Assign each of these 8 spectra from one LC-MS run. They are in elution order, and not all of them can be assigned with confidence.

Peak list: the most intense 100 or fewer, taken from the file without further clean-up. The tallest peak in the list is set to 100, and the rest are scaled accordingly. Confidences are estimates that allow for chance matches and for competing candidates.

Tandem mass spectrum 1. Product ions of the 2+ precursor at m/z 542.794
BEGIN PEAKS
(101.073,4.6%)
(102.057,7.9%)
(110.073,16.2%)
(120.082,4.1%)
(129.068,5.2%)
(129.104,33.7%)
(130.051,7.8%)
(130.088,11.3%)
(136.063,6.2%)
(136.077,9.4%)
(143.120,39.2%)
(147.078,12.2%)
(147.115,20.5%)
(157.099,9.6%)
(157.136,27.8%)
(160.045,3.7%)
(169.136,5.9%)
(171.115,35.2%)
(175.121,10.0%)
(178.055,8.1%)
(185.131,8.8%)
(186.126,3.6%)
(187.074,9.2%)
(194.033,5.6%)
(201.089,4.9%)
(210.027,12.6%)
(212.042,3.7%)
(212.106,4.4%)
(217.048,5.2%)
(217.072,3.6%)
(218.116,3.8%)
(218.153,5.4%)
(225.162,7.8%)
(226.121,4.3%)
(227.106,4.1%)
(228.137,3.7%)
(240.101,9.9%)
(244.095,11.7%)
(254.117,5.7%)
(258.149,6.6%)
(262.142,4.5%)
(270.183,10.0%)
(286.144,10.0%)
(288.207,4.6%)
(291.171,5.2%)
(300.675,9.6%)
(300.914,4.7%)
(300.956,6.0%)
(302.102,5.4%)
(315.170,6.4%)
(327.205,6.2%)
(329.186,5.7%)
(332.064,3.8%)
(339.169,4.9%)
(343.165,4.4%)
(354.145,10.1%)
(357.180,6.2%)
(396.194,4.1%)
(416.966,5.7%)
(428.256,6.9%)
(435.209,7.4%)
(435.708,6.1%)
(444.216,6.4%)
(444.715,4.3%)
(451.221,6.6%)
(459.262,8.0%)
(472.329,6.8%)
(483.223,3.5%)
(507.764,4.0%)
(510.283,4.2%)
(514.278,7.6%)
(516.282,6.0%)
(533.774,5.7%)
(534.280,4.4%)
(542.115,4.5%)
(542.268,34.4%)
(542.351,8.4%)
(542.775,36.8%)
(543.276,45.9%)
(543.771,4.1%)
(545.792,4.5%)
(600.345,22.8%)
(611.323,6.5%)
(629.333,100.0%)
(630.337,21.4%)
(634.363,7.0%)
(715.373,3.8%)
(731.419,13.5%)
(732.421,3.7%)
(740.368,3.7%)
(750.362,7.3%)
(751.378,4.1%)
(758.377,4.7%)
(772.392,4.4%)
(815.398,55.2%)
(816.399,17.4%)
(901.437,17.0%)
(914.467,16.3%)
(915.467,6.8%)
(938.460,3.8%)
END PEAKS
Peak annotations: no ion series assigned
Suggested sequence: no confident match
Precursor neutral mass: 1083.573 Da

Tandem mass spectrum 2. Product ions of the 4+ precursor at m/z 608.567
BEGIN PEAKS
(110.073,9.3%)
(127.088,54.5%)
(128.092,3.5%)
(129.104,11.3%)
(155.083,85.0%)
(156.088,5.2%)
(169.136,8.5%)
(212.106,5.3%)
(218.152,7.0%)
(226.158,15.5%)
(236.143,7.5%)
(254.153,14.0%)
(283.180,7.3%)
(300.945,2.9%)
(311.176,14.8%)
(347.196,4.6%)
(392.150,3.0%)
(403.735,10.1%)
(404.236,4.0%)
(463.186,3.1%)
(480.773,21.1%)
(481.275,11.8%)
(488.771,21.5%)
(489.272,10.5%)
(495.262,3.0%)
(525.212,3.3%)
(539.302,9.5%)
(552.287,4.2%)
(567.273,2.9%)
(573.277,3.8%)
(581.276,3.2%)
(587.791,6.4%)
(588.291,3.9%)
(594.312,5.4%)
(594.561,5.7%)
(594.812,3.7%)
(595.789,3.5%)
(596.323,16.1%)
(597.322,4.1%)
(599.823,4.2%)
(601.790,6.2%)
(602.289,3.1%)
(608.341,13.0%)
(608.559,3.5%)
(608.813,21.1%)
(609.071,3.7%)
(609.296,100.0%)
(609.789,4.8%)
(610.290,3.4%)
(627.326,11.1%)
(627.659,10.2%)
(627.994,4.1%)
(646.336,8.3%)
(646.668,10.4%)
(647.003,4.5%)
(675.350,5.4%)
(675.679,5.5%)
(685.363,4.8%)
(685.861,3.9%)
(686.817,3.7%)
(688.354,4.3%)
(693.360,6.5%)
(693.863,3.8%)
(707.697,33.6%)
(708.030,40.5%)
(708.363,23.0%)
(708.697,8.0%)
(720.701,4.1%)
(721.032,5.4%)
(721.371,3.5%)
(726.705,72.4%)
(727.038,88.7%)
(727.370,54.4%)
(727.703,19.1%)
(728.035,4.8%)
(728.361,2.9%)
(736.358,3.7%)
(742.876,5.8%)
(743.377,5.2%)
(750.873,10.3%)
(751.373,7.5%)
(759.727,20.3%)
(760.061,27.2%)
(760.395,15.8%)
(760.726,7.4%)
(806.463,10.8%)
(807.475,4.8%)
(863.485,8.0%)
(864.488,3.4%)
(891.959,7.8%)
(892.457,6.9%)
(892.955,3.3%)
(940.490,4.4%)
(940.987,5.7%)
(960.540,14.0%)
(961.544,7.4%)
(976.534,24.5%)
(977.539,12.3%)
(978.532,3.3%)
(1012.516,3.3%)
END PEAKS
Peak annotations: no ion series assigned
Suggested sequence: unknown
Precursor neutral mass: 2430.239 Da

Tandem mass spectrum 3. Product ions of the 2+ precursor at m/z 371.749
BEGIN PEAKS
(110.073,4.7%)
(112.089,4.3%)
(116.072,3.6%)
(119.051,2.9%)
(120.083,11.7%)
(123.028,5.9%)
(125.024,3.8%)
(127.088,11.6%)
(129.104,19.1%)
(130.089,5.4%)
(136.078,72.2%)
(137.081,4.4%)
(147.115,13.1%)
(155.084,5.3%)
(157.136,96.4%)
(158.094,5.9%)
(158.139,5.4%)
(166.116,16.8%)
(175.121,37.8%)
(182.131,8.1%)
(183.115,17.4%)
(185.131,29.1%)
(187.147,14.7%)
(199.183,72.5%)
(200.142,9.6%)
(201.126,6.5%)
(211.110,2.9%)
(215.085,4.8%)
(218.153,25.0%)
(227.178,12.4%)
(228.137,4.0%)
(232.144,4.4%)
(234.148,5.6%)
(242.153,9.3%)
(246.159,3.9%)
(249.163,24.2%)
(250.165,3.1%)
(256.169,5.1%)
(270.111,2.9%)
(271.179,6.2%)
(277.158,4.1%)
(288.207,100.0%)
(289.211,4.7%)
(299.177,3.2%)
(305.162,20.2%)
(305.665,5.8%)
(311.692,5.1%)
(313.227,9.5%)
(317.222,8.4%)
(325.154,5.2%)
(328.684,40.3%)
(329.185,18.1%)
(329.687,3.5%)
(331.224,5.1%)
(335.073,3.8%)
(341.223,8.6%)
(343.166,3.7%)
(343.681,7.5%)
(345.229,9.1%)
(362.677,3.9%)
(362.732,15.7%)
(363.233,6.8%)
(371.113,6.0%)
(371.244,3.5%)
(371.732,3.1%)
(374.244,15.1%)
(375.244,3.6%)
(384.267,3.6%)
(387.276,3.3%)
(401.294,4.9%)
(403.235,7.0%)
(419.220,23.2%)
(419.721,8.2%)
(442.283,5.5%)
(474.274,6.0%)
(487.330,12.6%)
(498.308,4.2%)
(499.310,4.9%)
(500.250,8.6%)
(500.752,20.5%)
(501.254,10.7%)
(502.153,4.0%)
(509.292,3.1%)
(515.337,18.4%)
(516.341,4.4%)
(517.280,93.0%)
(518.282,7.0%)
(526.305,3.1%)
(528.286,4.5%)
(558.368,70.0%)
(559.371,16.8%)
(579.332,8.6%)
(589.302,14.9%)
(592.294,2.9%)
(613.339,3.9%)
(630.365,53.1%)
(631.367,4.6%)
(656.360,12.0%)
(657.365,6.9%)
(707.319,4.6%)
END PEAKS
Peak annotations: 147.115 y1 +K | 218.153 y2 +A | 317.222 y3 +V | 374.244 y4 +G | 487.330 y5 +L | 558.368 y6 +A | 185.131 b2 +AI | 256.169 b3 +A | 129.104 y1-18 | 130.089 y1-17 | 200.142 y2-18 | 201.126 y2-17 | 157.136 a2 | 228.137 internal GVA | 242.153 internal ALG | 341.223 internal ALGV | 158.139 a2+i | 375.244 y4+i | 559.371 y6+i
Suggested sequence: AIALGVAK, probability 0.98
Formula: C34H63N9O9 | Intensity explained: 26% | Precursor neutral mass: 741.483 Da

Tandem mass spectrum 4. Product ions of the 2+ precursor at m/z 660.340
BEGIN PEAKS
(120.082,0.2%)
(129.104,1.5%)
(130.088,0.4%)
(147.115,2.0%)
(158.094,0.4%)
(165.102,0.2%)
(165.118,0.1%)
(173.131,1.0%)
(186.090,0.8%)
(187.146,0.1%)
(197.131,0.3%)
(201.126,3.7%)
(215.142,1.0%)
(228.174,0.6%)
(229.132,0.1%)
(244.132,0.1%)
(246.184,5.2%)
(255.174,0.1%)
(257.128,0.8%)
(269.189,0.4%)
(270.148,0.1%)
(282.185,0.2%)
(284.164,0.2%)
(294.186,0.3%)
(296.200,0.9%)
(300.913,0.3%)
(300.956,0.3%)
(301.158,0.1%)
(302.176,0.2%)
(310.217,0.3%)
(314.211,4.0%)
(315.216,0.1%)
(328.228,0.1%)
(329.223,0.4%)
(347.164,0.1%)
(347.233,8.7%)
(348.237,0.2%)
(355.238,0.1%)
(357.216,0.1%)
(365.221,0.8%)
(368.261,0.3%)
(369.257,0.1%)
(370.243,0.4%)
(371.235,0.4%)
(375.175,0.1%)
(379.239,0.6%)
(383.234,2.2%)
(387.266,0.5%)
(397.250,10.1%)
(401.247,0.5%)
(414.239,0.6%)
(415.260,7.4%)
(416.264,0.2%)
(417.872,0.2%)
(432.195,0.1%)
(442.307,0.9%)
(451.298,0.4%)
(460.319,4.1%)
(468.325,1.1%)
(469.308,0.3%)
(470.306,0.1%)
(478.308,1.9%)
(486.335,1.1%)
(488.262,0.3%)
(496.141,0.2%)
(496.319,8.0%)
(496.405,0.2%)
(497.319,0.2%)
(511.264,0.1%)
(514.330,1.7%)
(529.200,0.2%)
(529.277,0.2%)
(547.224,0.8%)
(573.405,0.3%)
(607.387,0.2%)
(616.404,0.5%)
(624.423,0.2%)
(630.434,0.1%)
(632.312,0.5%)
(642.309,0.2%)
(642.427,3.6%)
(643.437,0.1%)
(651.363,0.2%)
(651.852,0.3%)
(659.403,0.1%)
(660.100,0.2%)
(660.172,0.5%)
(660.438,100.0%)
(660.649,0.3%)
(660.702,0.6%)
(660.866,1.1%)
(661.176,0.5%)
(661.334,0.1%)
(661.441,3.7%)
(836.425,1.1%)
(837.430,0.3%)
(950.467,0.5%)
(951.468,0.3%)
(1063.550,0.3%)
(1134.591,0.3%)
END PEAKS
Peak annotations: 147.115 y1 +K | 294.186 y2 +F | 836.425 y7 | 950.467 y8 +N | 1063.550 y9 +L | 1134.591 y10 +A | 186.090 b2 +NA | 257.128 b3 +A | 129.104 y1-18 | 130.088 y1-17 | 158.094 a2 | 229.132 a3 | 120.082 F immonium | 837.430 y7+i | 951.468 y8+i
Suggested sequence: NAALNPQDTTFK, probability 0.55 or something unlisted, probability 0.45
Precursor neutral mass: 1318.665 Da

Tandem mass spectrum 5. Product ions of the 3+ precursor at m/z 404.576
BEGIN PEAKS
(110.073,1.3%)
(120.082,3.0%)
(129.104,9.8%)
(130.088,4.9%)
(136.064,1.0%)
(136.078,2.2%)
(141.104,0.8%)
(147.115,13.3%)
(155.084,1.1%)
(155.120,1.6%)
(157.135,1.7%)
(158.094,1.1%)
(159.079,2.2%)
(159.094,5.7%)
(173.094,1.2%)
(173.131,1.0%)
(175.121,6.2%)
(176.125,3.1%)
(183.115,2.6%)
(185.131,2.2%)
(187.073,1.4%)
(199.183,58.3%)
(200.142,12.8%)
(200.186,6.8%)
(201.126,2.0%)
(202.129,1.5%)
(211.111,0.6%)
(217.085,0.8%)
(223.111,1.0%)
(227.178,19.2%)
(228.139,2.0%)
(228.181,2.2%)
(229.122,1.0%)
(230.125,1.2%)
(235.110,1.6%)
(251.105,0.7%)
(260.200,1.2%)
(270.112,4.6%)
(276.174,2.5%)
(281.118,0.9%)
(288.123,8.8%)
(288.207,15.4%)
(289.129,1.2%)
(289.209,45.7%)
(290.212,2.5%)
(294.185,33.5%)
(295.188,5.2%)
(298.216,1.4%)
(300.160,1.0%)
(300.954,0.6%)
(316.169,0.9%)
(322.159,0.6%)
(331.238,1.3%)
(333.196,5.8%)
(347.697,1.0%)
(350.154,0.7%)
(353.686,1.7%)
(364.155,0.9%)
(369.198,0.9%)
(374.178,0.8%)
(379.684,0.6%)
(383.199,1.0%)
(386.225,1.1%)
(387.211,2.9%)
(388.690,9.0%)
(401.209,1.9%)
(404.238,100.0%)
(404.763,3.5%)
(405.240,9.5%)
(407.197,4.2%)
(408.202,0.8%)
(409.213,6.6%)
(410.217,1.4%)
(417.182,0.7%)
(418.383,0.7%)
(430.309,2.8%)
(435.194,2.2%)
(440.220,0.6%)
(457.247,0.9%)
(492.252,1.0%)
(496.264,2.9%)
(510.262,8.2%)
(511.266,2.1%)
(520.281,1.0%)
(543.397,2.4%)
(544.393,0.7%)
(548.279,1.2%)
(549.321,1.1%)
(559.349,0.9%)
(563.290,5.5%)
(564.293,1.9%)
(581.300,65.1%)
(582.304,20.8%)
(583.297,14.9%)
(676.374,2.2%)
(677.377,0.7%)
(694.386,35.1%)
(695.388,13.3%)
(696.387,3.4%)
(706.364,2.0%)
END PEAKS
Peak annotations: no ion series assigned
Suggested sequence: no peptide assigned
Precursor neutral mass: 1210.706 Da

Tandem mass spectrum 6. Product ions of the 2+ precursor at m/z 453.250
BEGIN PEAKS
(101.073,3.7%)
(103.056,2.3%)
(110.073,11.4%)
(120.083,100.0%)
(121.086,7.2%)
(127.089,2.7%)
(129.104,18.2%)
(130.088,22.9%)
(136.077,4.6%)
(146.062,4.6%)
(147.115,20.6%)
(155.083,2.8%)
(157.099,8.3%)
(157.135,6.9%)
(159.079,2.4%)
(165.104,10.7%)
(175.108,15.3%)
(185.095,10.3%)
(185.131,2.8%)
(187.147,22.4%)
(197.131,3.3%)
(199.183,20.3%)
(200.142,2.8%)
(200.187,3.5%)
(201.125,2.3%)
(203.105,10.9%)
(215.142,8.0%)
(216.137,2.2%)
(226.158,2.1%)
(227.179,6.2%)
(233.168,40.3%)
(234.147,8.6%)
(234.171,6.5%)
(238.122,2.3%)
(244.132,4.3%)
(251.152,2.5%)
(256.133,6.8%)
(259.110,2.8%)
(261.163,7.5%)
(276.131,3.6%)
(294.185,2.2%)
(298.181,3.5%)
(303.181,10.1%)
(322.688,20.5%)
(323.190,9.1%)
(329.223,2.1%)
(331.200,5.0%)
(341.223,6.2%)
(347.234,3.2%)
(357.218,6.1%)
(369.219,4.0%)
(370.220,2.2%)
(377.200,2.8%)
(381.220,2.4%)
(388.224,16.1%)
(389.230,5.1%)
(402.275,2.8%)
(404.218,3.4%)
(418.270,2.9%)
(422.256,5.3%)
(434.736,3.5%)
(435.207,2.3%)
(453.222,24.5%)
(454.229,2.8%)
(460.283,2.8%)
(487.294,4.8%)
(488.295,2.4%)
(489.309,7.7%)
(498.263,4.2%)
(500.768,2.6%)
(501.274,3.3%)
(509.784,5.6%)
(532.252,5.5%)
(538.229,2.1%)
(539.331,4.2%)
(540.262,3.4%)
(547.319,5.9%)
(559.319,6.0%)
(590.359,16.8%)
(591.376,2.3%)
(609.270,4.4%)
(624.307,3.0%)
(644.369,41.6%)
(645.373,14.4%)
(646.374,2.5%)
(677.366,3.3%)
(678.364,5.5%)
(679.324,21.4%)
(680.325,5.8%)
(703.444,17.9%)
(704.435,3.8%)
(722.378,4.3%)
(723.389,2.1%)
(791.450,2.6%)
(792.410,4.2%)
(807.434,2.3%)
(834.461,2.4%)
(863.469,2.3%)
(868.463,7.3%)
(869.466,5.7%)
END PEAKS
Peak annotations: 303.181 y2 +QR | 532.252 y4 +ND | 679.324 y5 +F | 792.410 y6 +L | 227.179 b2 +LL | 199.183 a2 | 101.073 Q immonium | 120.083 F immonium | 121.086 F immonium+i | 200.187 a2+i | 680.325 y5+i
Suggested sequence: LLFNDQR, probability 0.35 or something unlisted, probability 0.65
Precursor neutral mass: 904.485 Da
Probably mixed in: TTLTAAISK/2 at m/z 453.27, with 147.115 y1 | 203.105 b2 | 234.147 y2 | 347.234 y3 | 418.270 y4 | 489.309 y5 | 559.319 b6 | 590.359 y6 | 703.444 y7

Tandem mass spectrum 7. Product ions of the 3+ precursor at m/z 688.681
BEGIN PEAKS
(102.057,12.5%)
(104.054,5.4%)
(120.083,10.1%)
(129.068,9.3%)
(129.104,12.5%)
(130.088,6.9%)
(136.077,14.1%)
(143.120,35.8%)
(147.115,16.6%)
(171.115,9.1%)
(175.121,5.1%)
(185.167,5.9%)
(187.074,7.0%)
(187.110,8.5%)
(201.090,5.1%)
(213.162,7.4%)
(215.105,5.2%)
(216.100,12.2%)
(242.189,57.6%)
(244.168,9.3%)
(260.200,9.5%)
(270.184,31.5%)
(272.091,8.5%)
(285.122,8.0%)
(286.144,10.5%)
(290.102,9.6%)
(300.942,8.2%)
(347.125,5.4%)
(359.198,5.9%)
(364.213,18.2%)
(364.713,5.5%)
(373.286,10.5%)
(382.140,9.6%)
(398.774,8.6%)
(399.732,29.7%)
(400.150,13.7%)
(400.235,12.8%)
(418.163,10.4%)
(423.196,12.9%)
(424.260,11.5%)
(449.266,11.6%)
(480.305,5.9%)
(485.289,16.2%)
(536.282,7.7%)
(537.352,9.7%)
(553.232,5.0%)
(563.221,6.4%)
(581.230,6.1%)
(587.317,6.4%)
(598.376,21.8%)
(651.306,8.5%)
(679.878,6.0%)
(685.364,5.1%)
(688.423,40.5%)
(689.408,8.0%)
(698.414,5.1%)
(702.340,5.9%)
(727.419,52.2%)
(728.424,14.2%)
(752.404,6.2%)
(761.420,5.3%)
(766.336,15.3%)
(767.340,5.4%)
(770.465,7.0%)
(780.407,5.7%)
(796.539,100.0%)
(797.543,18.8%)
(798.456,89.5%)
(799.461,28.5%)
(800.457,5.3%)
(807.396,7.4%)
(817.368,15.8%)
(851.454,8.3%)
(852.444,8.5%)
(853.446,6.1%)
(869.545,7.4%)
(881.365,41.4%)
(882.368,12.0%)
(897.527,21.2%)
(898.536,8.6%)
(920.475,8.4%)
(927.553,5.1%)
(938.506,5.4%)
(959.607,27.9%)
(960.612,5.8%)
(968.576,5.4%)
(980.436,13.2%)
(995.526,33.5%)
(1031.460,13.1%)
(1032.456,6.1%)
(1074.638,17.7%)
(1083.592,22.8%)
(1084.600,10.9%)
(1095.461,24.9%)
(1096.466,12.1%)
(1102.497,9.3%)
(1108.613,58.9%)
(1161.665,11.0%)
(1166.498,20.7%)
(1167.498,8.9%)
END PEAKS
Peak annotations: no ion series assigned
Suggested sequence: unknown
Precursor neutral mass: 2063.021 Da

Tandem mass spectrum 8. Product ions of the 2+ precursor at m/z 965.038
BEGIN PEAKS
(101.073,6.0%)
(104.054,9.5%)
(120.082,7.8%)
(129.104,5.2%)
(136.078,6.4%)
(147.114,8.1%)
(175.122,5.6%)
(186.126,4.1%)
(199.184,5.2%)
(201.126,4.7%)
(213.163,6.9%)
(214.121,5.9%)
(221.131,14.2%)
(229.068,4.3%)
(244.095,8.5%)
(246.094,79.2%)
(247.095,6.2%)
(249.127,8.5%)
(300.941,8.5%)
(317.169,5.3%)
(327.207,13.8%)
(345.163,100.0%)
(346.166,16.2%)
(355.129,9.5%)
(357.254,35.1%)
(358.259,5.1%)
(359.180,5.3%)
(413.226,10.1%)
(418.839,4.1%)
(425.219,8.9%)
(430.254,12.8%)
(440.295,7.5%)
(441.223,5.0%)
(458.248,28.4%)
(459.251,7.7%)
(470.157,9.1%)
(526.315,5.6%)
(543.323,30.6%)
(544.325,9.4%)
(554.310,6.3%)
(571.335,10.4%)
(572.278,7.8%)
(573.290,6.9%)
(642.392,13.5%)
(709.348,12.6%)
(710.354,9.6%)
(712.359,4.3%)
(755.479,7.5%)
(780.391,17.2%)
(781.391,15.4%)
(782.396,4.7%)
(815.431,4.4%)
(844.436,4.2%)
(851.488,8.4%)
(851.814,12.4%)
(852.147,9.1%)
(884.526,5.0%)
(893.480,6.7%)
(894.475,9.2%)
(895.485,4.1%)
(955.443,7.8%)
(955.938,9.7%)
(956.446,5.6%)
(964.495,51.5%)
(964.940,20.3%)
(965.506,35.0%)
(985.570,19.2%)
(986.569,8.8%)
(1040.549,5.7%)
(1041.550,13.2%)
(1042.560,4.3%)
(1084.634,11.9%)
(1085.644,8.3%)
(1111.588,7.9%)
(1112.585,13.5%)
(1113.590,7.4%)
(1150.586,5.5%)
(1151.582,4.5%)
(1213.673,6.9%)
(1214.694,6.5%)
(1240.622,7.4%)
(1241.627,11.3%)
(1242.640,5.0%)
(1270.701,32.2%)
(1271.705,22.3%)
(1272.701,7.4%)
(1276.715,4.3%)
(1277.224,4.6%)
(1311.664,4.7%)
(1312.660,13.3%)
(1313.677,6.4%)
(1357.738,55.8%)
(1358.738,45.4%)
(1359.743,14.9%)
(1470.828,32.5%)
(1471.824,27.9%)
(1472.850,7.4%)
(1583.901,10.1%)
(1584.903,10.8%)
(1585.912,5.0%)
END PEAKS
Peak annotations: no ion series assigned
Suggested sequence: unidentified
Precursor neutral mass: 1928.061 Da

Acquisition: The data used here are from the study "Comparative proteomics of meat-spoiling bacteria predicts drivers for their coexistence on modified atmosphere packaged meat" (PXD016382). The sample: material: bacterial cells; medium: meat simulation medium; time: exponential growth phase. The digesting enzyme was trypsin. Instrument = Q Exactive HF-X; fragmentation = HCD.